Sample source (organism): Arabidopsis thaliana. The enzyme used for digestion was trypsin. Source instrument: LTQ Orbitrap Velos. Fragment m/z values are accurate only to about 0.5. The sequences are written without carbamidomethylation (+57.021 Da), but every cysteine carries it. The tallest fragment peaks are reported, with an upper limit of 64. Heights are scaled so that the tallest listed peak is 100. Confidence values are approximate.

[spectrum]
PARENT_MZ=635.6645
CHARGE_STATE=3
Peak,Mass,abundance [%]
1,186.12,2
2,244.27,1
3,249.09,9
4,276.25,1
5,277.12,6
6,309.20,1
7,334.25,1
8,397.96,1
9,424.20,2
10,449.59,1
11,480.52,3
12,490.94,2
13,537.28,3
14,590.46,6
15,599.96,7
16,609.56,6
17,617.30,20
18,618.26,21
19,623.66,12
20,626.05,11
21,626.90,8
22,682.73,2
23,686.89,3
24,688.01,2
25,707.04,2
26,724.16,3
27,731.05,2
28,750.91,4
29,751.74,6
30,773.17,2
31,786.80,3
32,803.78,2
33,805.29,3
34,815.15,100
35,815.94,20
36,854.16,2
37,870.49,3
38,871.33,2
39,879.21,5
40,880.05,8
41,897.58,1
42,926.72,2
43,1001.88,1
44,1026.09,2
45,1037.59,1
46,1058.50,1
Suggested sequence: FEGAQWLLIQKGEEEK (99%)
PTMs: none | Formula: C87H133N21O27 | Mass error: +1.9 ppm | Bonds covered: 2 of 15 | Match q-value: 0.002
Annotated peaks: y14 2+ 815.15; a2 249.09; b2 277.12; y9 2+ 537.28; y15-H2O 2+ 870.49